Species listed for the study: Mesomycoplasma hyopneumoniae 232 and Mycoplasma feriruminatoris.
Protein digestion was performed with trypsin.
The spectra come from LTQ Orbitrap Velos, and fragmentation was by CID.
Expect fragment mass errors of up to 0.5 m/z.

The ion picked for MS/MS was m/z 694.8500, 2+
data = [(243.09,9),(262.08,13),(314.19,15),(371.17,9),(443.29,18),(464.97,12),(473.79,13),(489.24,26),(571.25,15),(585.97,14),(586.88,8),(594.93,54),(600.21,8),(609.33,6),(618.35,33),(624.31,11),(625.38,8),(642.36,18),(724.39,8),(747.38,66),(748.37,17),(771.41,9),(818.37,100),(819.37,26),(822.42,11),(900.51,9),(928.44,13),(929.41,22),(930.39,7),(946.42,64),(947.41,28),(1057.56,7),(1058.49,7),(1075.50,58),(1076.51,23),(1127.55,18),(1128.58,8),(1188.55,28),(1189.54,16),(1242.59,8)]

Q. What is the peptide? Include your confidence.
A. SLLEQAEENIDK (firm, 99%)

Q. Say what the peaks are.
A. 262.08 y2 | 489.24 y4 | 618.35 y5 | 747.38 y6 | 818.37 y7 | 946.42 y8 | 473.79 y8 2+ | 1075.50 y9 | 1188.55 y10 | 594.93 y10 2+ | 314.19 b3 | 443.29 b4 | 571.25 b5 | 642.36 b6 | 771.41 b7 | 900.51 b8 | 1127.55 b10 | 1242.59 b11 | 600.21 y5-H2O | 928.44 y8-H2O | 929.41 y8-NH3 | 1057.56 y9-H2O | 585.97 y10-H2O 2+ | 624.31 b6-H2O | 748.37 y6 M+1 | 819.37 y7 M+1 | 930.39 y8-NH3 M+1 | 947.41 y8 M+1 | 1076.51 y9 M+1 | 1128.58 b10 M+1 | 1189.54 y10 M+1

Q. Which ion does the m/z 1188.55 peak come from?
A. m/z 1188.55: y10, the last 10 residues (LEQAEENIDK), charge 1+.

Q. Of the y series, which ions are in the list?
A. y2, y4, y5, y6, y7, y8, y9 and y10.

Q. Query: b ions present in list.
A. b3, b4, b5, b6, b7, b8, b10 and b11.

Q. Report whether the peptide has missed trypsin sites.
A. There are none.